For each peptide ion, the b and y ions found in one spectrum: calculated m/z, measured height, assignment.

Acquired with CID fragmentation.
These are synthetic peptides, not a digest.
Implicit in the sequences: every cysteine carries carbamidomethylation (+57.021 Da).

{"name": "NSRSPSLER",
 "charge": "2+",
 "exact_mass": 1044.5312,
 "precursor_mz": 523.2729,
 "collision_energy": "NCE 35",
 "peaks": [[175.119,569,"y1"],[202.082,55,"b2"],[223.111,2,"b4^2+"],[301.169,32,"y5^2+"],[304.162,61,"y2"],[315.154,20,"b6^2+"],[344.685,22,"y6^2+"],[358.183,311,"b3"],[371.696,24,"b7^2+"],[417.246,120,"y3"],[422.735,135,"y7^2+"],[436.217,62,"b8^2+"],[445.215,176,"b4"],[466.251,207,"y8^2+"],[504.278,183,"y4"],[542.268,20,"b5"],[601.330,610,"y5"],[629.300,166,"b6"],[688.362,676,"y6"],[742.384,360,"b7"],[844.464,57,"y7"],[871.427,999,"b8"],[931.496,3,"y8"]]}

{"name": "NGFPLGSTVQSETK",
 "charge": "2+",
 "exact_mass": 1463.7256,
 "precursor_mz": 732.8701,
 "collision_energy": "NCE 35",
 "peaks": [[248.160,7,"y2"],[319.140,285,"b3"],[377.203,5,"y3"],[416.193,7,"b4"],[440.225,1,"y8^2+"],[464.235,34,"y4"],[525.277,2,"y10^2+"],[529.277,29,"b5"],[573.804,423,"y11^2+"],[586.298,17,"b6"],[592.294,42,"y5"],[647.338,98,"y12^2+"],[673.330,15,"b7"],[675.849,25,"y13^2+"],[691.362,40,"y6"],[774.378,10,"b8"],[792.410,37,"y7"],[873.446,6,"b9"],[879.442,48,"y8"],[936.463,119,"y9"],[1001.505,21,"b10"],[1049.547,25,"y10"],[1088.537,3,"b11"],[1146.600,999,"y11"],[1217.580,8,"b12"],[1318.627,17,"b13"],[1350.690,2,"y13"]]}

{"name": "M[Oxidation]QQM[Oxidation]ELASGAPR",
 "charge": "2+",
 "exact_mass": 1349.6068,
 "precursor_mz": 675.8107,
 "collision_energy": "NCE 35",
 "peaks": [[272.172,783,"y2"],[276.101,158,"b2"],[336.195,1,"y7^2+"],[343.209,134,"y3"],[400.230,516,"y4"],[404.160,129,"b3"],[474.234,15,"y9^2+"],[487.262,999,"y5"],[538.264,92,"y10^2+"],[551.195,124,"b4"],[558.299,733,"y6"],[602.293,22,"y11^2+"],[671.383,144,"y7"],[680.238,31,"b5"],[793.322,312,"b6"],[800.426,387,"y8"],[864.359,360,"b7"],[947.461,396,"y9"],[951.391,205,"b8"],[1008.412,88,"b9"],[1075.520,496,"y10"],[1079.450,616,"b10"],[1176.502,33,"b11"],[1203.579,26,"y11"]]}

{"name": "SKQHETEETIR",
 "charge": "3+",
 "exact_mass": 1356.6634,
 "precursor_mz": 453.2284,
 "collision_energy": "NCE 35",
 "peaks": [[175.119,336,"y1"],[195.129,24,"y3^2+"],[216.134,181,"b2"],[241.130,173,"b4^2+"],[288.203,267,"y2"],[305.651,662,"b5^2+"],[324.172,127,"y5^2+"],[344.193,129,"b3"],[356.175,464,"b6^2+"],[374.695,436,"y6^2+"],[389.251,711,"y3"],[420.696,851,"b7^2+"],[439.217,415,"y7^2+"],[481.252,454,"b4"],[485.217,309,"b8^2+"],[507.746,356,"y8^2+"],[518.293,999,"y4"],[535.741,181,"b9^2+"],[571.775,356,"y9^2+"],[610.294,153,"b5"],[635.823,83,"y10^2+"],[647.336,601,"y5"],[711.342,39,"b6"],[748.384,549,"y6"],[840.385,5,"b7"],[877.426,126,"y7"],[1014.485,20,"y8"]]}

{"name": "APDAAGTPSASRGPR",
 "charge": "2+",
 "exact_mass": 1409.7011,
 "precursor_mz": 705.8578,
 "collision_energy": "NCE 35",
 "peaks": [[272.172,7,"y2"],[284.124,33,"b3"],[329.193,27,"y3"],[355.161,25,"b4"],[414.228,27,"y8^2+"],[426.198,12,"b5"],[483.220,7,"b6"],[485.294,7,"y4"],[493.262,21,"y10^2+"],[528.781,28,"y11^2+"],[564.299,999,"y12^2+"],[570.276,2,"b13^2+"],[572.326,9,"y5"],[584.267,19,"b7"],[621.813,279,"y13^2+"],[643.363,12,"y6"],[670.339,39,"y14^2+"],[730.395,5,"y7"],[768.352,16,"b9"],[827.448,69,"y8"],[839.389,3,"b10"],[926.421,9,"b11"],[928.496,10,"y9"],[985.517,22,"y10"],[1056.554,7,"y11"],[1082.522,25,"b12"],[1127.592,3,"y12"],[1139.544,8,"b13"],[1236.597,9,"b14"],[1242.619,2,"y13"],[1339.671,1,"y14"]]}

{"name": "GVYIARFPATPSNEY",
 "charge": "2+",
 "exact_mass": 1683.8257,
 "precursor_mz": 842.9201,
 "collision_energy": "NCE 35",
 "peaks": [[311.124,3,"y2"],[320.160,23,"b3"],[425.167,12,"y3"],[433.245,16,"b4"],[488.274,1,"b9^2+"],[504.282,22,"b5"],[512.199,5,"y4"],[538.798,1,"b10^2+"],[587.324,2,"b11^2+"],[591.283,25,"y10^2+"],[609.251,783,"y5"],[626.801,2,"y11^2+"],[660.383,235,"b6"],[683.344,28,"y12^2+"],[687.862,19,"b13^2+"],[710.299,161,"y6"],[752.383,313,"b14^2+"],[764.875,44,"y13^2+"],[781.336,13,"y7"],[807.451,411,"b7"],[814.409,5,"y14^2+"],[878.389,310,"y8"],[904.504,20,"b8"],[975.541,188,"b9"],[1025.457,213,"y9"],[1076.589,999,"b10"],[1173.641,5,"b11"],[1181.559,88,"y10"],[1252.596,93,"y11"],[1260.674,17,"b12"],[1365.680,17,"y12"],[1374.716,17,"b13"],[1528.743,2,"y13"]]}

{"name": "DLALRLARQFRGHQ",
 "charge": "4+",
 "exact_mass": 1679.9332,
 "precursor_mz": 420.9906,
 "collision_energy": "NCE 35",
 "peaks": [[142.571,23,"y2^2+"],[147.076,519,"y1"],[166.424,11,"y4^3+"],[171.082,8,"y3^2+"],[215.447,13,"y5^3+"],[229.118,345,"b2"],[249.133,20,"y4^2+"],[258.133,15,"y6^3+"],[284.135,22,"y2"],[285.174,11,"b5^2+"],[300.155,53,"b3"],[310.167,10,"y7^3+"],[341.716,105,"b6^2+"],[346.545,17,"b9^3+"],[371.541,67,"y9^3+"],[377.235,55,"b7^2+"],[386.696,67,"y6^2+"],[413.239,4,"b4"],[423.574,38,"y10^3+"],[447.602,112,"b11^3+"],[464.747,730,"y7^2+"],[466.609,69,"b12^3+"],[522.643,999,"y13^3+"],[556.807,111,"y9^2+"],[569.341,27,"b5"],[592.849,44,"b10^2+"],[644.326,25,"y5"],[682.425,64,"b6"],[691.400,178,"y11^2+"],[699.410,162,"b12^2+"],[753.462,6,"b7"],[772.385,20,"y6"],[783.460,1,"y13^2+"],[909.563,1,"b8"],[999.523,1,"y8"],[1184.690,1,"b10"]]}

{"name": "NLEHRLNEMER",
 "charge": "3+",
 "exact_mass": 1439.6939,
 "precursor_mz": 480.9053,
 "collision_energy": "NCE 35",
 "peaks": [[152.584,1,"y2^2+"],[175.119,22,"y1"],[218.105,2,"y3^2+"],[228.134,85,"b2"],[304.162,8,"y2"],[325.672,11,"b5^2+"],[357.177,35,"b3"],[382.214,15,"b6^2+"],[396.189,28,"y6^2+"],[435.202,23,"y3"],[439.236,25,"b7^2+"],[474.240,81,"y7^2+"],[494.236,7,"b4"],[503.757,10,"b8^2+"],[542.769,460,"y8^2+"],[564.245,15,"y4"],[607.291,999,"y9^2+"],[633.798,56,"b10^2+"],[650.337,6,"b5"],[663.833,48,"y10^2+"],[678.288,22,"y5"],[763.421,2,"b6"],[791.372,13,"y6"],[877.464,1,"b7"],[947.473,1,"y7"],[1006.506,1,"b8"]]}

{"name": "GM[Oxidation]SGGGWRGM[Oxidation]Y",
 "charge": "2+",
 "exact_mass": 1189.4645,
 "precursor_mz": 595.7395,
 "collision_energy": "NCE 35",
 "peaks": [[182.081,31,"y1"],[205.064,231,"b2"],[292.096,129,"b3"],[329.117,41,"y2"],[349.118,44,"b4"],[386.138,165,"y3"],[393.174,4,"y6^2+"],[403.174,21,"b8^2+"],[406.139,36,"b5"],[421.684,21,"y7^2+"],[431.685,10,"b9^2+"],[450.195,26,"y8^2+"],[463.161,40,"b6"],[493.711,232,"y9^2+"],[505.203,726,"b10^2+"],[542.239,374,"y4"],[567.229,92,"y10^2+"],[649.240,75,"b7"],[728.318,199,"y5"],[785.340,257,"y6"],[805.341,451,"b8"],[842.361,316,"y7"],[862.362,66,"b9"],[899.383,517,"y8"],[986.415,999,"y9"],[1009.398,43,"b10"]]}

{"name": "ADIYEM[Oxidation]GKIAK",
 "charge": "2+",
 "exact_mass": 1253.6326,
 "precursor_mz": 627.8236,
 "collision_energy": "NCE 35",
 "peaks": [[187.071,5,"b2"],[218.150,80,"y2"],[300.155,90,"b3"],[331.234,77,"y3"],[332.197,19,"y6^2+"],[396.718,20,"y7^2+"],[459.329,21,"y4"],[462.710,18,"b8^2+"],[463.219,46,"b4"],[478.250,188,"y8^2+"],[516.350,115,"y5"],[519.252,24,"b9^2+"],[534.792,999,"y9^2+"],[554.771,22,"b10^2+"],[592.261,209,"b5"],[592.305,209,"y10^2+"],[663.386,173,"y6"],[739.297,62,"b6"],[792.428,243,"y7"],[796.318,49,"b7"],[924.413,77,"b8"],[955.492,256,"y8"],[1037.497,208,"b9"],[1068.576,24,"y9"],[1108.534,193,"b10"]]}

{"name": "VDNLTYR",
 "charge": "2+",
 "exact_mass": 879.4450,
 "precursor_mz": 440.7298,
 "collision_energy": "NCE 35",
 "peaks": [[175.119,163,"y1"],[215.103,338,"b2"],[329.146,260,"b3"],[333.682,63,"y5^2+"],[338.182,223,"y2"],[391.196,19,"y6^2+"],[543.277,48,"b5"],[552.314,330,"y4"],[666.357,999,"y5"],[706.341,15,"b6"],[781.384,283,"y6"]]}